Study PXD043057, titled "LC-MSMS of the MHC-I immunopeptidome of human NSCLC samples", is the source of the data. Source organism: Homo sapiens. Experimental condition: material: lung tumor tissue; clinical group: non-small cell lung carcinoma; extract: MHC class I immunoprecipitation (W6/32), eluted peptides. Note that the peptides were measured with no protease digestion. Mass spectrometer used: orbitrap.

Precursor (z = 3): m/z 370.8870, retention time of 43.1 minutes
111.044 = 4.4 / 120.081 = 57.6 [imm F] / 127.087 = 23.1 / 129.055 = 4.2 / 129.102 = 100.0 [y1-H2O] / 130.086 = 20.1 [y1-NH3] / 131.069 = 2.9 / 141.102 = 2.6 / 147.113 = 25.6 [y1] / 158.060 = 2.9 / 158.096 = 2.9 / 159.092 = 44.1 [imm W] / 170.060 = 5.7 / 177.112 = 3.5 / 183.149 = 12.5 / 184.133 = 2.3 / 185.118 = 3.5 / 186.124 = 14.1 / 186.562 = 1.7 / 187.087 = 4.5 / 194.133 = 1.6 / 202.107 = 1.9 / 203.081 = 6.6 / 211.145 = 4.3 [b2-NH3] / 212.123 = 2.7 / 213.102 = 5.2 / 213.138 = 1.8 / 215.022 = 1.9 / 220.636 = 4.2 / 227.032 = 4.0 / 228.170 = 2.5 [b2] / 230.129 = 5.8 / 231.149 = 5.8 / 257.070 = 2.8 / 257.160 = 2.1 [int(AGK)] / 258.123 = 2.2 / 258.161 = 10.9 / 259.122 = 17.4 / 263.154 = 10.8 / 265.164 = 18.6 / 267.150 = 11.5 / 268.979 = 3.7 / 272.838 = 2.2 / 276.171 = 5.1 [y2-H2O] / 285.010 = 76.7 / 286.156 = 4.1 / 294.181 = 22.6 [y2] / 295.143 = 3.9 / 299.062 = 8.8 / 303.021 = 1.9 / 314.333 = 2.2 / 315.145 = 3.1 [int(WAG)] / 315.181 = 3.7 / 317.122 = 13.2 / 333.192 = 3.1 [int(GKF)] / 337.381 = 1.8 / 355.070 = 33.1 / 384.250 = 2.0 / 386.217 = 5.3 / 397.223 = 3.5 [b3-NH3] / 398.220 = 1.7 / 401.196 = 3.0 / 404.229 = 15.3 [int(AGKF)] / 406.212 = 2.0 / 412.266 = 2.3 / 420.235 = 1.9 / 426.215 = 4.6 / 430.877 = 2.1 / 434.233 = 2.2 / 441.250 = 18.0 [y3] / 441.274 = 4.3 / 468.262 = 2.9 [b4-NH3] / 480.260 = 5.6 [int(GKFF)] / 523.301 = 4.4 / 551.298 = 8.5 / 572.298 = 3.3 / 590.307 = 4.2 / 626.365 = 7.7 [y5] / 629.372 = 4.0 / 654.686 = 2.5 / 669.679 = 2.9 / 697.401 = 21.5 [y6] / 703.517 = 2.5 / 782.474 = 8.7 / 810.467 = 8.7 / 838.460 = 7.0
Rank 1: KVWAGKFFK (0.99)
PTMs: none
Precursor mass error: +0.5 ppm
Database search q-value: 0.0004
Source protein: Myosin light chain kinase, smooth muscle (MYLK, Q15746)
Taxon: Homo sapiens
Measured neutral mass: 1109.639 Da
Order not shown by the fragments: K1-V2, G5-K6